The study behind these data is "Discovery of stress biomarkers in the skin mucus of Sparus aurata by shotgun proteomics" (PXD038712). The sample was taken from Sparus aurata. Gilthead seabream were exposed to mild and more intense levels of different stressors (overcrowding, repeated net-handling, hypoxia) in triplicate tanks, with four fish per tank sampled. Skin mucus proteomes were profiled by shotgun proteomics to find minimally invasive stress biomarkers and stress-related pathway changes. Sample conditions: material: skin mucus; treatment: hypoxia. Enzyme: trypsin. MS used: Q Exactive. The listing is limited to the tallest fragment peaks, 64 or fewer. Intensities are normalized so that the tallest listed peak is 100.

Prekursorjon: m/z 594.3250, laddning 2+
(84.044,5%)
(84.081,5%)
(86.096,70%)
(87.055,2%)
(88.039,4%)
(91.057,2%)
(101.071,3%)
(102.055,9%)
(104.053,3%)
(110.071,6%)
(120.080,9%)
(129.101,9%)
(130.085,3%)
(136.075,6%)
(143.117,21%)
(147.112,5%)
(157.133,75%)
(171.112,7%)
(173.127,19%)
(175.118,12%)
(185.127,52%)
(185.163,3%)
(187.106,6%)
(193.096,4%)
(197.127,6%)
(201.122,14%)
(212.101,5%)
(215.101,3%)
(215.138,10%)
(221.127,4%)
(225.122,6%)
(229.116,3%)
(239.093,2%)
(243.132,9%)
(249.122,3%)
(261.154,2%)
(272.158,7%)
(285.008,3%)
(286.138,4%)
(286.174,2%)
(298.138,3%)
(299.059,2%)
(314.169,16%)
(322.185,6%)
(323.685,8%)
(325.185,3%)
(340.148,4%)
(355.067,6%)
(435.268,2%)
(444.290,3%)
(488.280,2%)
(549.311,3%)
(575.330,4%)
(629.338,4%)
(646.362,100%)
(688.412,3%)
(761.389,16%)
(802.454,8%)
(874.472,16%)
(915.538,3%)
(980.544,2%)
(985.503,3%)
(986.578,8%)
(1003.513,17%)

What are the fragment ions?
84.044 E-H2O immonium | 86.096 L/I immonium | 87.055 N immonium | 88.039 D immonium | 102.055 E immonium | 120.080 F immonium | 157.133 a2+ | 175.118 y1+ | 185.127 b2+ | 201.122 internal LD-CO | 212.101 internal PN | 215.138 internal LE-CO | 225.122 internal LE-H2O | 229.116 internal LD | 243.132 internal LE | 286.174 a3+ | 314.169 b3+ | 322.185 y2+ | 323.685 y5++ | 325.185 internal PNL | 435.268 y3+ | 549.311 y4+ | 629.338 y5-NH3+ | 646.362 y5+ | 761.389 y6+ | 874.472 y7+ | 985.503 y8-H2O+ | 1003.513 y8+

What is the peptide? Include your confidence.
{"ALELDPNLFR": 0.99}

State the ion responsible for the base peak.
The peak at m/z 646.362 is assigned to y5+, which represents the last 5 residues (PNLFR), charge 1+.

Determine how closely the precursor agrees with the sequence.
m/z calculated: 594.3246. Resulting error: +0.7 ppm.

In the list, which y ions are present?
y1, y2, y3, y4, y5, y6, y7 and y8.

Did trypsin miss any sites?
No site was missed.